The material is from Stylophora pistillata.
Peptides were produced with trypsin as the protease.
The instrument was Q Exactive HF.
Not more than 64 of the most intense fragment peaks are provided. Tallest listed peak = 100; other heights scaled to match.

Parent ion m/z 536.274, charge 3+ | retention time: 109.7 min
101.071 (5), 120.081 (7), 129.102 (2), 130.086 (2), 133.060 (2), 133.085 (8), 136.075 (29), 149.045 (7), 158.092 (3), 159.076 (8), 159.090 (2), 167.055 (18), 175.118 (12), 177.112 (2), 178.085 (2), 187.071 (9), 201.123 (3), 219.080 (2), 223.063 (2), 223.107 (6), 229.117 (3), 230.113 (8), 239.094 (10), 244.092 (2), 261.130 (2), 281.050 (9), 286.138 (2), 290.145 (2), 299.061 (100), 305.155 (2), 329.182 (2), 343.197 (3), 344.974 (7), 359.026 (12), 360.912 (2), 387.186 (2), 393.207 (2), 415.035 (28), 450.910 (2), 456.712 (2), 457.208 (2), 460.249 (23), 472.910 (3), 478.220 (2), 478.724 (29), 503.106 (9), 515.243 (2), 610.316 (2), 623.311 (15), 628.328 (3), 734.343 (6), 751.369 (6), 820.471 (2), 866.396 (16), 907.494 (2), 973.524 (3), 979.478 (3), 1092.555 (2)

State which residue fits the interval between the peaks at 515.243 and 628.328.
The step is 113.085; leucine or isoleucine (L/I) has residue mass 113.084 and matches it.

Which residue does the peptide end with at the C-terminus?
Arginine, i.e. R.

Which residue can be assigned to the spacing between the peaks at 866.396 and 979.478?
Gap: 113.082 | Match: leucine or isoleucine (L/I) | Residue mass: 113.084

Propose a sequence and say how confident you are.
1. N[Deamidated]AVTQIIDQYGIDR (prob. 98%)

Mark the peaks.
101.071 imm. Q, 136.075 imm. Y, 158.092 y1-NH3, 159.076 a2, 175.118 y1, 187.071 b2, 286.138 b3, 290.145 y2, 329.182 int VTQ, 343.197 int TQI, 387.186 b4, 460.249 y4, 515.243 b5, 610.316 b6-H2O, 623.311 y5, 628.328 b6, 734.343 y6-NH3, 751.369 y6, 866.396 y7, 979.478 y8, 1092.555 y9

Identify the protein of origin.
Hemicentin-1 (HMCN1, A0A2B4SKM3), residues 847 to 860.

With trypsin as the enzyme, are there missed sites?
No site was missed.